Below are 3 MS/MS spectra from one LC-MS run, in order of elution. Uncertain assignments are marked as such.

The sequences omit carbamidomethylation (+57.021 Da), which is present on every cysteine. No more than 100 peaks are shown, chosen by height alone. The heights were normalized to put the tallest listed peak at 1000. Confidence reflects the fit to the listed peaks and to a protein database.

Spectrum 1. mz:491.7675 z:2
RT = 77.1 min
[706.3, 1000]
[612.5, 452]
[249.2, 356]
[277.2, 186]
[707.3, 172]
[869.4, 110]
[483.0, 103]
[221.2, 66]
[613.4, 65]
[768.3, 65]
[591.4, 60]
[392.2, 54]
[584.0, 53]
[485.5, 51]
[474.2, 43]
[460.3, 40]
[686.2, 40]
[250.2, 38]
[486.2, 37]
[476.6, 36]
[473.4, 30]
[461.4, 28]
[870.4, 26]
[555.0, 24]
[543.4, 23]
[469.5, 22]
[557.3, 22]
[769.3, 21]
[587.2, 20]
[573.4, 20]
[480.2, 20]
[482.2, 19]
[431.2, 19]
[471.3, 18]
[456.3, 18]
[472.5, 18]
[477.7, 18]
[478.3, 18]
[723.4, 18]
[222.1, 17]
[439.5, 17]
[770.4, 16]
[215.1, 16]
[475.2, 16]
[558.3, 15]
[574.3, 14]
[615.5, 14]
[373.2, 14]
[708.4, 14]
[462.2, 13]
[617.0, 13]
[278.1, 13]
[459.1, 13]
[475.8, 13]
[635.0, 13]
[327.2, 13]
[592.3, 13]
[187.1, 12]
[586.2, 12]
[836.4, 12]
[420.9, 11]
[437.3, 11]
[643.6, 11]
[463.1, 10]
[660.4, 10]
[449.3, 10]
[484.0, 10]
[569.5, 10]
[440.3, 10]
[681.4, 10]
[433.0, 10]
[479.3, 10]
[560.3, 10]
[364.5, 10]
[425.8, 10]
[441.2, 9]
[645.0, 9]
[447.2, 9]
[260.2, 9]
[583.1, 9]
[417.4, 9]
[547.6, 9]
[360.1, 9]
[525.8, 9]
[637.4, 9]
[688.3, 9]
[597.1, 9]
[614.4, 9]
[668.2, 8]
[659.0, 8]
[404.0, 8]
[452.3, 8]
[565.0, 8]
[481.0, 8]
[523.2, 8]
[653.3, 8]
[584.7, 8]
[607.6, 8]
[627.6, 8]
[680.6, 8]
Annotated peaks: 249.2 a2, 277.2 b2, 392.2 b3, 460.3 y4, 483.0 parent-H2O++, 591.4 y5, 592.3 y5 M+1, 706.3 y6, 707.3 y6 M+1, 869.4 y7, 870.4 y7 M+1
First choice: LYDMSLLK (99%)
Mass error: -0.1 ppm | Protein match: Prostate-specific antigen (KLK3, P07288) | Protein's organism: Homo sapiens | Specificity: one end was not made by the enzyme

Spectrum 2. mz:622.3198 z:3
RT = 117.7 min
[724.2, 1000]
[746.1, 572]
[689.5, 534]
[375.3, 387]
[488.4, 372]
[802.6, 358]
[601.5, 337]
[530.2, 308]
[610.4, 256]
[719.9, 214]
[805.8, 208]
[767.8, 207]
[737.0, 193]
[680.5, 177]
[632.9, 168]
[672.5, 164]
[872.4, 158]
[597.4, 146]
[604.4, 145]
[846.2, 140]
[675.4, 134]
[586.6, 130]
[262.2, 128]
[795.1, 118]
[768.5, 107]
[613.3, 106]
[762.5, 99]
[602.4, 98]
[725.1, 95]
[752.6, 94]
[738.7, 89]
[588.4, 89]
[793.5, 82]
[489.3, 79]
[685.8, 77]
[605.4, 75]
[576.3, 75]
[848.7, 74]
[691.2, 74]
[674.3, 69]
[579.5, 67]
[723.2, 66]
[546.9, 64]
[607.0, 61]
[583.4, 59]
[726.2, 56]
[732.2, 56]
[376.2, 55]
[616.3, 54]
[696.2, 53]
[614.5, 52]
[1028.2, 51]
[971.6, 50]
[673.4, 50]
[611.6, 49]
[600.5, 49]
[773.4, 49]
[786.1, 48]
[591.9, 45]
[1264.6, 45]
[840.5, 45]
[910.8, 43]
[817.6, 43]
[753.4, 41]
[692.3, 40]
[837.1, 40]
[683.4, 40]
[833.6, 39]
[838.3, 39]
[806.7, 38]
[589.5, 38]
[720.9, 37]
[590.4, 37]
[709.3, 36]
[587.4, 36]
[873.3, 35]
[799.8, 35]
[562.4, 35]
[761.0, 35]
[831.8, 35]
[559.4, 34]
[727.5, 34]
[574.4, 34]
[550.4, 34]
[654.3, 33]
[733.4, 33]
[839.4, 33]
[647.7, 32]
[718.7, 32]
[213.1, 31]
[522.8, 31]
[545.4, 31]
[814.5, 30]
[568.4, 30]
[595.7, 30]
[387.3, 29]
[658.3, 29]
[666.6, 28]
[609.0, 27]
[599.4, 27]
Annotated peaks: 262.2 y2, 375.3 y3, 376.2 y3 M+1, 488.4 y4, 489.3 y4 M+1, 546.9 b9++, 583.4 y5-H2O, 588.4 b10-H2O++, 597.4 b10++, 601.5 y5, 602.4 y5 M+1, 632.9 b11++, 672.5 y6, 673.4 y6 M+1, 680.5 b12-H2O++, 689.5 b12++, 727.5 b6, 737.0 b13-H2O++, 746.1 b13++, 773.4 y7, 793.5 b14-H2O++, 795.1 y14++, 802.6 b14++, 814.5 b7, 846.2 b15++, 1264.6 b11
First choice: FEAEHISN(deam)YTALLLSR (98%)
Mass error: +0.5 ppm | Protein match: Semaphorin-4B (SEMA4B, Q9NPR2) | Protein's organism: Homo sapiens

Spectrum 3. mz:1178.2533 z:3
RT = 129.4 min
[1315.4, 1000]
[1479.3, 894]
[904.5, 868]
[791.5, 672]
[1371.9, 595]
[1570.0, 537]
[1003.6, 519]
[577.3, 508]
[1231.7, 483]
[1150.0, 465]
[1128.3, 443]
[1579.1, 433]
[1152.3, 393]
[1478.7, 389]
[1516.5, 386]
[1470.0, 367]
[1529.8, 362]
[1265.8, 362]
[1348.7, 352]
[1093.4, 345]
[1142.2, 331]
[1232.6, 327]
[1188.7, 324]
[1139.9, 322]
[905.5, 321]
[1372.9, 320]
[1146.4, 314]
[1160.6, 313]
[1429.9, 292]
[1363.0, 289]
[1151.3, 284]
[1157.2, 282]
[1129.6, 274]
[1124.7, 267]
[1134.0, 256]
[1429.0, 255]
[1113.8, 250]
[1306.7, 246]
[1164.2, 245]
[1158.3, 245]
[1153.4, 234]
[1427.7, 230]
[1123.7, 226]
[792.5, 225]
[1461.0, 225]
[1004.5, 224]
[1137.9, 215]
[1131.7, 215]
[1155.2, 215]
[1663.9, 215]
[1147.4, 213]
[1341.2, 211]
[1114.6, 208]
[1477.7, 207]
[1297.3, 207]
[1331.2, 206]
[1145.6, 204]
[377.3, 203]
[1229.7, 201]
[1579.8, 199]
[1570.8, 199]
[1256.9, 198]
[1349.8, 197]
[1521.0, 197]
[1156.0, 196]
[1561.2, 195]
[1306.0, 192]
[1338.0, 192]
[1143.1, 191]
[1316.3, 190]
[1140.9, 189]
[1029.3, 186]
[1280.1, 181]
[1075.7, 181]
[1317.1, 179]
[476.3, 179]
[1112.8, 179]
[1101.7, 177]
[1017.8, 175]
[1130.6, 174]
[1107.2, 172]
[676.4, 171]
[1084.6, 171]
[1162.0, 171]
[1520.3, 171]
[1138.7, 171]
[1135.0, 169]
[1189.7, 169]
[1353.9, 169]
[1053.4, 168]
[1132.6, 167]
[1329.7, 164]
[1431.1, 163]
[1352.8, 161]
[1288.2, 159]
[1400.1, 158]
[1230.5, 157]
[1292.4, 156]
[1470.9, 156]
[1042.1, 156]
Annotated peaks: 377.3 y3, 476.3 y4, 577.3 y5, 676.4 y6, 791.5 y7, 792.5 y7 M+1, 904.5 y8, 905.5 y8 M+1, 1003.6 y9, 1004.5 y9 M+1, 1093.4 b21++, 1131.7 y10, 1132.6 y10 M+1, 1139.9 y32+++, 1164.2 b22-H2O++, 1188.7 y11, 1189.7 y11 M+1, 1229.7 y22++, 1231.7 b12, 1232.6 b12 M+1, 1265.8 b24++, 1280.1 y23++, 1315.4 b25++, 1348.7 y12, 1349.8 y12 M+1, 1371.9 b26++, 1427.7 b14, 1477.7 y13, 1478.7 b28++, 1516.5 y28++, 1520.3 b29-H2O++, 1579.1 b30++, 1663.9 y15
First choice: N(deam)GTDLGNSLTTRPVTLVEGEECGQVLN(deam)VTVTTR (50%) or NGTDLGN(deam)SLTTRPVTLVEGEECGQVLN(deam)VTVTTR (5%)

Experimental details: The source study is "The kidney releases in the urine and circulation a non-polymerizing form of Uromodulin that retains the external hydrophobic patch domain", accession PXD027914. Organism of origin: Homo sapiens. Sample conditions: method: Orbitrap Fusion Lumos, trypsin digest, CID. Enzyme used for proteolysis: trypsin. Fragmentation technique: CID. Fragments were measured at unit resolution, so match them within 0.5 m/z.